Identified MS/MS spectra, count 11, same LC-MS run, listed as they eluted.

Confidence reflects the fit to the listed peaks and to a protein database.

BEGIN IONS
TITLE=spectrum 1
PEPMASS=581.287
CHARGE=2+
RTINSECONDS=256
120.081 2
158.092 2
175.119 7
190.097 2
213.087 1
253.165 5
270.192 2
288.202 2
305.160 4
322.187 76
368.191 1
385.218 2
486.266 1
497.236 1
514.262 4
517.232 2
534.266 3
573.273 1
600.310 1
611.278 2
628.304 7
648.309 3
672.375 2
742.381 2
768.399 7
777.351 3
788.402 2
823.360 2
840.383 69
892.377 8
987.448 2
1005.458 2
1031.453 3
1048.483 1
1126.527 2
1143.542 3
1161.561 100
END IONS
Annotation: 120.081 is imm F, 158.092 is y(1)-NH3+, 175.119 is y(1)+, 213.087 is internal-PD, 253.165 is b(2)-NH3+, 270.192 is b(2)+, 305.160 is y(2)-NH3+, 322.187 is y(2)+, 368.191 is b(3)-NH3+, 385.218 is b(3)+, 486.266 is a(4)+, 497.236 is b(4)-NH3+, 514.262 is b(4)+, 534.266 is y(4)+, 600.310 is a(5)+, 611.278 is b(5)-NH3+, 628.304 is b(5)+, 648.309 is y(5)+, 777.351 is y(6)+, 823.360 is b(7)-NH3+, 840.383 is b(7)+, 892.377 is y(7)+, 987.448 is b(8)+, 1031.453 is y(8)-NH3+, 1048.483 is y(8)+, 1161.561 is p+
Interpretation: LRDENPDFR
Posterior probability: 99%

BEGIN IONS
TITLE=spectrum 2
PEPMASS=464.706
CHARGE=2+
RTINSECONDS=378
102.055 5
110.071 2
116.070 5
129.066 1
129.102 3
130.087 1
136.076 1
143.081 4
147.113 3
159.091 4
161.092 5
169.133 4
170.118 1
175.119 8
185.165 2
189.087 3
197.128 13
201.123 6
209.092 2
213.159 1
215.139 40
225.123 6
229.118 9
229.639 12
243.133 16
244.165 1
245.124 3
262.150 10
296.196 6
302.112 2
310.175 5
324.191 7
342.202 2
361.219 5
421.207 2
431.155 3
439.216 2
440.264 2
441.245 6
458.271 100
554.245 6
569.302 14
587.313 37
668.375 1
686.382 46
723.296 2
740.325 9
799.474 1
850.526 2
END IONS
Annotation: 102.055 is imm E, 129.102 is y(1)-H2O+, 130.087 is y(1)-NH3+, 136.076 is imm Y, 147.113 is y(1)+, 159.091 is imm W, 161.092 is a(2)+, 189.087 is b(2)+, 310.175 is y(2)+, 421.207 is y(3)-H2O+, 439.216 is y(3)+, 554.245 is y(4)+, 723.296 is y(5)-NH3+, 740.325 is y(5)+
Interpretation: STWDEYK
Posterior probability: 90%

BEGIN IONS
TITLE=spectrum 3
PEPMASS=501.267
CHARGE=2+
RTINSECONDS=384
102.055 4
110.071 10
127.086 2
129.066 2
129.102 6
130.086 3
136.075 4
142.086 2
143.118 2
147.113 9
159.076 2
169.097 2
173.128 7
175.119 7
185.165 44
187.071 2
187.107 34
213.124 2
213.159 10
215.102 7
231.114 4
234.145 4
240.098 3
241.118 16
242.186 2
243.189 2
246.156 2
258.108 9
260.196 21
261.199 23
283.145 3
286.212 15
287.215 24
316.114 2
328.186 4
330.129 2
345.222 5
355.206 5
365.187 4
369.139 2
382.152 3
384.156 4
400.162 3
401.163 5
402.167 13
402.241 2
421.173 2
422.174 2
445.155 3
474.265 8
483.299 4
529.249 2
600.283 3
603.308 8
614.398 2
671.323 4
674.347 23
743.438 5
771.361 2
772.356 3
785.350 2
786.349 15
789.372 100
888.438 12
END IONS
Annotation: 102.055 is imm E, 159.076 is internal-DA-CO, 175.119 is y(1)+, 185.165 is a(2)+, 187.071 is internal-DA, 187.107 is internal-VD-CO, 213.159 is b(2)+, 215.102 is internal-VD, 246.156 is y(2)+, 316.114 is internal-DAE, 328.186 is b(3)+, 330.129 is internal-AEE, 345.222 is y(3)+, 445.155 is internal-DAEE, 474.265 is y(4)+, 603.308 is y(5)+, 674.347 is y(6)+, 771.361 is y(7)-H2O+, 789.372 is y(7)+, 888.438 is y(8)+
Interpretation: LVDAEEVAR
Posterior probability: 99%

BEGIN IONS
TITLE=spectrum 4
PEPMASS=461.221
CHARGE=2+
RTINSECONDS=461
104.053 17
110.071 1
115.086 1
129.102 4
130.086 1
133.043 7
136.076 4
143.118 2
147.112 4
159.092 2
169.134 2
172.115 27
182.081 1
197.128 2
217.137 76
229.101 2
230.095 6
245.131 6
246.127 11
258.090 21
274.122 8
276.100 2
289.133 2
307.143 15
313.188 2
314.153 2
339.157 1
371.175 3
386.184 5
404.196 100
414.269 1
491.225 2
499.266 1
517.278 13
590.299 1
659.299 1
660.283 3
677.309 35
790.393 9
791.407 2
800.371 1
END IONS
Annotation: 104.053 is imm M, 129.102 is y(1)-H2O+, 130.086 is y(1)-NH3+, 133.043 is imm C(cam), 147.112 is y(1)+, 217.137 is a(2)+, 230.095 is internal-PC(cam)-CO, 245.131 is b(2)+, 246.127 is internal-IC(cam)-CO, 258.090 is internal-PC(cam), 274.122 is internal-IC(cam), 289.133 is y(2)-H2O+, 307.143 is y(2)+, 339.157 is y(5)++, 371.175 is internal-C(cam)LP, 386.184 is y(3)-H2O+, 404.196 is y(3)+, 499.266 is y(4)-H2O+, 517.278 is y(4)+, 660.283 is y(5)-NH3+, 677.309 is y(5)+, 790.393 is y(6)+
Interpretation: MIC(cam)LPC(cam)K
Posterior probability: 99%

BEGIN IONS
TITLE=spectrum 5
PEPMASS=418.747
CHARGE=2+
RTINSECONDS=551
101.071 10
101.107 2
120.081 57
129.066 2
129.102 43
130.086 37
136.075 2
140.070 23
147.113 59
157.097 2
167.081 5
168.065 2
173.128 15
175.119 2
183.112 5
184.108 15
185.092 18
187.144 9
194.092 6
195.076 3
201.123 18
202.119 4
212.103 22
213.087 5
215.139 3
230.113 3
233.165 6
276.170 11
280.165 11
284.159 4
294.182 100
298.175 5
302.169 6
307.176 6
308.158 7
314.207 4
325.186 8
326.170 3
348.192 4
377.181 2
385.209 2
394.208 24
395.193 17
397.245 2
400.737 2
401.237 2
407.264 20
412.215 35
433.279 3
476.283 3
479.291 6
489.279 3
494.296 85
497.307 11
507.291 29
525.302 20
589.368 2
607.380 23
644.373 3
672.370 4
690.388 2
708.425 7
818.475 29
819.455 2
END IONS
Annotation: 101.071 is a(1)+, 101.107 is imm K, 120.081 is imm F, 129.102 is y(1)-H2O+, 130.086 is y(1)-NH3+, 147.113 is y(1)+, 173.128 is internal-IS-CO, 183.112 is internal-IS-H2O, 187.144 is internal-TI-CO, 201.123 is internal-IS, 202.119 is a(2)+, 212.103 is b(2)-H2O+, 213.087 is b(2)-NH3+, 215.139 is internal-TI, 230.113 is b(2)+, 276.170 is y(2)-H2O+, 284.159 is internal-TIS-H2O, 294.182 is y(2)+, 302.169 is internal-TIS, 314.207 is internal-ISL, 325.186 is b(3)-H2O+, 326.170 is b(3)-NH3+, 348.192 is internal-SLF, 407.264 is y(3)+, 412.215 is b(4)-H2O+, 476.283 is y(4)-H2O+, 494.296 is y(4)+, 525.302 is b(5)-H2O+, 589.368 is y(5)-H2O+, 607.380 is y(5)+, 672.370 is b(6)-H2O+, 708.425 is y(6)+
Interpretation: QTISLFK
Posterior probability: 99%

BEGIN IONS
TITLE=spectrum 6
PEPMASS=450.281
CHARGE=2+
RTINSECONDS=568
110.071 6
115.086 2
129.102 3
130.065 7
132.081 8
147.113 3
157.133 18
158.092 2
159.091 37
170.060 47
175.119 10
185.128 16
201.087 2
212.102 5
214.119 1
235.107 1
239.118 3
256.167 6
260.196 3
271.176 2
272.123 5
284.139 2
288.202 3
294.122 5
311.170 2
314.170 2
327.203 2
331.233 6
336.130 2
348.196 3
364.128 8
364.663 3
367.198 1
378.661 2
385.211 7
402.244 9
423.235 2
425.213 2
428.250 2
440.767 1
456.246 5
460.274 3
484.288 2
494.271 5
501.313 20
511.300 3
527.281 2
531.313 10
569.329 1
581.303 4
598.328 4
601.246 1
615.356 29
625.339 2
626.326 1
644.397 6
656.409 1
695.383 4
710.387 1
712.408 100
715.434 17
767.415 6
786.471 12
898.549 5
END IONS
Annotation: 129.102 is y(1)-H2O+, 147.113 is y(1)+, 157.133 is a(2)+, 185.128 is b(2)+, 256.167 is b(3)+, 260.196 is y(2)+, 272.123 is internal-AEA, 314.170 is internal-LAE, 327.203 is internal-AALA, 331.233 is y(3)+, 460.274 is y(4)+, 531.313 is y(5)+, 569.329 is b(6)+, 644.397 is y(6)+, 715.434 is y(7)+, 786.471 is y(8)+
Interpretation: LAALAEALK
Posterior probability: 99%

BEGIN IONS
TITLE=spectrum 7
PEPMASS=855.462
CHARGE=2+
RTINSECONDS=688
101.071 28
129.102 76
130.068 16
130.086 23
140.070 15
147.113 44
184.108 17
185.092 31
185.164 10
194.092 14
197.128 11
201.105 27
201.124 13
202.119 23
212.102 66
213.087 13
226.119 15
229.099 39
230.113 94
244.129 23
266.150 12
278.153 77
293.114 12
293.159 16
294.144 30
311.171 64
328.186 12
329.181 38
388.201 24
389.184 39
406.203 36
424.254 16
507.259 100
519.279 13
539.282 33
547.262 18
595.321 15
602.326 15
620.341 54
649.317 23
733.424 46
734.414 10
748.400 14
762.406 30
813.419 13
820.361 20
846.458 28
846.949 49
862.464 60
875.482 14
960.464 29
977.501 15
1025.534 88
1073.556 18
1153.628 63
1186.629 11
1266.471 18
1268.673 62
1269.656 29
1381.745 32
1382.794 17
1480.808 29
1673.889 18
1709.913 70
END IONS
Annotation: 101.071 is a(1)+, 129.102 is y(1)-H2O+, 130.086 is y(1)-NH3+, 147.113 is y(1)+, 201.124 is internal-TV, 202.119 is a(2)+, 212.102 is b(2)-H2O+, 213.087 is b(2)-NH3+, 230.113 is b(2)+, 244.129 is internal-DK, 278.153 is y(2)+, 293.114 is internal-YE, 311.171 is b(3)-H2O+, 328.186 is internal-VLD, 329.181 is b(3)+, 388.201 is y(3)-H2O+, 389.184 is y(3)-NH3+, 424.254 is b(4)-H2O+, 507.259 is y(4)+, 519.279 is internal-YELL, 539.282 is b(5)-H2O+, 602.326 is b(10)++, 620.341 is y(5)+, 733.424 is y(6)+, 846.458 is p-H2O++, 846.949 is p-NH3++, 862.464 is y(7)+, 960.464 is b(8)-NH3+, 977.501 is b(8)+, 1025.534 is y(8)+, 1073.556 is b(9)-NH3+, 1153.628 is y(9)+, 1186.629 is b(10)-NH3+, 1381.745 is y(11)+, 1480.808 is y(12)+, 1709.913 is p+
Interpretation: QTVLDKYELLTQMK
Posterior probability: 99%

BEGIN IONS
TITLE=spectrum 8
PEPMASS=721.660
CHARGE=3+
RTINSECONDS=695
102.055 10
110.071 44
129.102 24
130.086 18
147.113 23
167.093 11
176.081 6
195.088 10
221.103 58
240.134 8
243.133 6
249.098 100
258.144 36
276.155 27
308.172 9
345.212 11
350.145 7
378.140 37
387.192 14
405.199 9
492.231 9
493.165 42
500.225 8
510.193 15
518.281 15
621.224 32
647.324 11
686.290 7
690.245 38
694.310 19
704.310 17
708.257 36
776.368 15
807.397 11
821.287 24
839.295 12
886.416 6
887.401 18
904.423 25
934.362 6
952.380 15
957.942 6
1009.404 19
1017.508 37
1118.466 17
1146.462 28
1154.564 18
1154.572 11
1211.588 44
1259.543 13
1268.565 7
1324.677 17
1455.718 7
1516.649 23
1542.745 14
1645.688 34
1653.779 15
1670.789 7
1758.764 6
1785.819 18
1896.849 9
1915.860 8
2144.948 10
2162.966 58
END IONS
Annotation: 102.055 is imm E, 110.071 is imm H, 129.102 is y(1)-H2O+, 130.086 is y(1)-NH3+, 147.113 is y(1)+, 167.093 is internal-GH-CO, 195.088 is internal-GH, 221.103 is a(2)+, 243.133 is internal-EL, 249.098 is b(2)+, 258.144 is y(2)-H2O+, 276.155 is y(2)+, 308.172 is internal-IGH, 350.145 is a(3)+, 378.140 is b(3)+, 405.199 is y(3)+, 493.165 is b(4)+, 510.193 is internal-HEDQ, 518.281 is y(4)+, 621.224 is b(5)+, 647.324 is y(5)+, 690.245 is b(6)-H2O+, 694.310 is b(12)++, 708.257 is b(6)+, 776.368 is y(6)+, 821.287 is b(7)-H2O+, 839.295 is b(7)+, 886.416 is y(7)-H2O+, 887.401 is y(7)-NH3+, 904.423 is y(7)+, 934.362 is b(8)-H2O+, 952.380 is b(8)+, 957.942 is y(16)++, 1009.404 is b(9)+, 1017.508 is y(8)+, 1118.466 is a(10)+, 1146.462 is b(10)+, 1154.572 is y(9)+, 1211.588 is y(10)+, 1259.543 is b(11)+, 1324.677 is y(11)+, 1455.718 is y(12)+, 1516.649 is b(13)+, 1542.745 is y(13)+, 1645.688 is b(14)+, 1653.779 is y(14)-NH3+, 1670.789 is y(14)+, 1758.764 is b(15)+, 1785.819 is y(15)+, 1896.849 is y(16)-H2O+, 2162.966 is p+
Interpretation: (pyro)-QHEDQSMIGHLQEELEEK
Posterior probability: 99%

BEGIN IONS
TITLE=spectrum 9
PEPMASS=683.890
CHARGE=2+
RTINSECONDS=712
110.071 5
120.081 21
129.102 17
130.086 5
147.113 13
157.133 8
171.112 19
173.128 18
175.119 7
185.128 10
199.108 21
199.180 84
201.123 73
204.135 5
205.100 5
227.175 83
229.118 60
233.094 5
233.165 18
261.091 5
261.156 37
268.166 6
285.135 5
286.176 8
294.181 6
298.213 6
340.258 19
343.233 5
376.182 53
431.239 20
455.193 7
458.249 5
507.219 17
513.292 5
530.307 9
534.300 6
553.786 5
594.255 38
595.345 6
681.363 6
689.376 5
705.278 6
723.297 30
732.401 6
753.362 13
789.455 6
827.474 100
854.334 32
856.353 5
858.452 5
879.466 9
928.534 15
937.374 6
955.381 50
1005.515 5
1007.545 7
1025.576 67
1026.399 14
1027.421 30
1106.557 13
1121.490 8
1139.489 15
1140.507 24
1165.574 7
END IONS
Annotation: 110.071 is imm H, 120.081 is imm F, 129.102 is y(1)-H2O+, 130.086 is y(1)-NH3+, 147.113 is y(1)+, 201.123 is a(2)+, 229.118 is b(2)+, 294.181 is y(2)+, 431.239 is y(3)+, 513.292 is y(9)++, 530.307 is y(4)+, 534.300 is internal-PTVVH, 595.345 is internal-PTPTVV, 827.474 is y(7)+, 1025.576 is y(9)+
Interpretation: DILPTPTVVHFK
Posterior probability: 99%

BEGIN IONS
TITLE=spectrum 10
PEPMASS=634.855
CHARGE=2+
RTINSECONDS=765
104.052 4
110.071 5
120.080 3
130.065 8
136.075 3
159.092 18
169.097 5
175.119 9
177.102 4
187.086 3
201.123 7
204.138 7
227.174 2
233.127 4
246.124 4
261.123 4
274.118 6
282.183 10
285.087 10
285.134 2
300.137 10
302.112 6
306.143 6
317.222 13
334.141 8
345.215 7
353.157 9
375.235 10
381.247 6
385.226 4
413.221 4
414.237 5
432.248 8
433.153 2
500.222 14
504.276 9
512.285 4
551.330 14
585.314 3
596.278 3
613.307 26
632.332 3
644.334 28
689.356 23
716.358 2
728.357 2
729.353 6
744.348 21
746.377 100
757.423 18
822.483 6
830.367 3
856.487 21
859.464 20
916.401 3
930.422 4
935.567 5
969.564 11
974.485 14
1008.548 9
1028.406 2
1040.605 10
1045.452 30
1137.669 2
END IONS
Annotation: 104.052 is imm M, 175.119 is y(1)+, 300.137 is b(3)+, 385.226 is a(4)+, 413.221 is b(4)+, 512.285 is b(5)+, 644.334 is y(6)+, 757.423 is y(7)+, 856.487 is y(8)+, 969.564 is y(9)+, 1040.605 is y(10)+, 1137.669 is y(11)+
Interpretation: MPALVIPEVGSR
Posterior probability: 99%
Probable second peptide in the scan: NTHFLMWDIGGQESLR (3+), giving 353.157 is b(3)+, 375.235 is y(3)+, 500.222 is b(4)+, 504.276 is y(4)+, 613.307 is b(5)+, 632.332 is y(5)+, 689.356 is y(6)+, 744.348 is b(6)+, 746.377 is y(7)+, 859.464 is y(8)+, 930.422 is b(7)+, 974.485 is y(9)+, 1045.452 is b(8)+

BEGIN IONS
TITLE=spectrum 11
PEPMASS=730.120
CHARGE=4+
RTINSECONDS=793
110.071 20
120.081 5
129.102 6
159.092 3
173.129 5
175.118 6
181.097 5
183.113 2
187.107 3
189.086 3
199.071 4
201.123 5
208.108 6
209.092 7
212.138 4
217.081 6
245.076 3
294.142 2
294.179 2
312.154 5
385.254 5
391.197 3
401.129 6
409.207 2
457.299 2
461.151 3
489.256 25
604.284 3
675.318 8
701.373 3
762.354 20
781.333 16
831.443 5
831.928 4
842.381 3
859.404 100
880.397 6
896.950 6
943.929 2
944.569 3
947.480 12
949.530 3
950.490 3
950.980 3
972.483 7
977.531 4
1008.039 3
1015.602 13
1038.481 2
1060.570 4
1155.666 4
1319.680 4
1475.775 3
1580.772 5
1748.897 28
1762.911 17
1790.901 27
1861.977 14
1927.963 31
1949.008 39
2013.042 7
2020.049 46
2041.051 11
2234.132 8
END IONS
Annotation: 110.071 is imm H, 159.092 is imm W, 173.129 is internal-LS-CO, 175.118 is y(1)+, 183.113 is internal-LS-H2O, 189.086 is internal-SE-CO, 199.071 is internal-SE-H2O, 201.123 is internal-LS, 208.108 is b(2)-H2O+, 209.092 is b(2)-NH3+, 217.081 is internal-SE, 245.076 is internal-ED, 409.207 is b(4)-NH3+, 461.151 is internal-SEED, 489.256 is y(3)+, 604.284 is y(4)+, 675.318 is y(5)+, 762.354 is y(6)+, 781.333 is b(7)-H2O+, 831.443 is y(13)++, 842.381 is y(7)-NH3+, 859.404 is y(7)+, 880.397 is b(8)-H2O+, 972.483 is y(8)+, 1038.481 is b(10)-H2O+, 1319.680 is y(11)+, 1475.775 is y(12)+, 1580.772 is b(14)-H2O+, 1748.897 is y(14)+, 1790.901 is b(16)-H2O+, 1861.977 is y(15)+, 1927.963 is b(17)-H2O+, 1949.008 is y(16)+, 2020.049 is y(17)+, 2041.051 is b(18)-H2O+, 2234.132 is y(19)+
Interpretation: QPLSEEDVASLSWRPLHLPSADWQR
Posterior probability: 99%

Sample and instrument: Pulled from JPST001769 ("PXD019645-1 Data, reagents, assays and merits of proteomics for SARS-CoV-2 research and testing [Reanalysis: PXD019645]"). Proteolysis: trypsin. Mass spectrometer used: Orbitrap Fusion Lumos.